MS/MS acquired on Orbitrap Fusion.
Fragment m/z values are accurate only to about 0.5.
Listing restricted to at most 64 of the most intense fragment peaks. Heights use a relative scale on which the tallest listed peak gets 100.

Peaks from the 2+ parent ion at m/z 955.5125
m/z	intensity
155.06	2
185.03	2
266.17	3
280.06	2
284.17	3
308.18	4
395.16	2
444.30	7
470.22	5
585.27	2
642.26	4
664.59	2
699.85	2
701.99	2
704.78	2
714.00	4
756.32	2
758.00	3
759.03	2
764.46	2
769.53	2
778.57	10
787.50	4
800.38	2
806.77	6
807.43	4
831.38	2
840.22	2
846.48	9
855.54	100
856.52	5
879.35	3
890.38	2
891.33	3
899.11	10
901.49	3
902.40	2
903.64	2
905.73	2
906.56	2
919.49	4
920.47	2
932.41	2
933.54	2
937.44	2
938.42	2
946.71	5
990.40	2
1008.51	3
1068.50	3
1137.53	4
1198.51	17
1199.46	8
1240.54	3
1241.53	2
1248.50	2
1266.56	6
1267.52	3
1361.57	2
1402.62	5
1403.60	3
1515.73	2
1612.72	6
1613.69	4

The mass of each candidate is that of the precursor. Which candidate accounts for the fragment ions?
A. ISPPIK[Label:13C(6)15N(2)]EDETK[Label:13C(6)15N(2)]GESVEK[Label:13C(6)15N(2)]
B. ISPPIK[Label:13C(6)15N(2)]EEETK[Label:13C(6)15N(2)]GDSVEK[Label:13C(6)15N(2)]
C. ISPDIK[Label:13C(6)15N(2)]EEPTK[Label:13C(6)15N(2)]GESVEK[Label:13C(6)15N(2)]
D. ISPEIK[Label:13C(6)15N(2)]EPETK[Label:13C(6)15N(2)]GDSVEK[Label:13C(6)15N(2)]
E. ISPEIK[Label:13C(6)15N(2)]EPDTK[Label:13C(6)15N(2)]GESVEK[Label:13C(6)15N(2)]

B = ISPPIK[Label:13C(6)15N(2)]EEETK[Label:13C(6)15N(2)]GDSVEK[Label:13C(6)15N(2)]. b and y ion matches: 16 for A, 21 for B, 11 for C, 14 for D and 10 for E.

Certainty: confident
Labelled peaks:
155.06: y1
284.17: y2
470.22: y4
585.27: y5
642.26: y6
778.57: y7
879.35: y8
1008.51: y9
1137.53: y10
1266.56: y11
1402.62: y12
701.99: y12^2
1515.73: y13
1612.72: y14
855.54: y15^2
899.11: y16^2
395.16: b4
266.17: y2-H2O
1248.50: y11-H2O
846.48: y15-H2O^2
1267.52: y11 13C
1403.60: y12 13C
1613.69: y14 13C